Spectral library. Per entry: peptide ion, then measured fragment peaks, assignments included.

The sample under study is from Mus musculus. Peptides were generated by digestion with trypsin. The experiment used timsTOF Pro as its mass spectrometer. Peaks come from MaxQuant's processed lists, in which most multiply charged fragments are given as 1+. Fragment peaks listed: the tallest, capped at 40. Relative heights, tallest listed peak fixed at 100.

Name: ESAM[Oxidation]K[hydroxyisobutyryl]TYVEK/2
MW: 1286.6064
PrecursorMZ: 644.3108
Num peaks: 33
276.155 3 y2
375.227 3 y3
434.173 2
435.157 2 b4
500.757 2 y7^2
538.286 10 y4
594.302 1
613.266 1
626.302 4
631.277 4 b5-H2O
639.335 14 y5
714.312 6
732.321 5 b6-H2O
835.455 1 y6-H2O
853.467 11 y6
877.378 5
895.390 2 b7-H2O
994.457 4 b8-H2O
1000.503 4 y7
1007.541 2 y8-CH4SO
1012.470 1 b8
1059.480 2
1063.508 3
1071.542 11 y8
1159.575 4
1183.574 2
1188.599 2
1205.608 14
1223.619 6
1233.583 3
1253.598 6
1269.604 37
1287.612 100 parent
Confidence: fairly high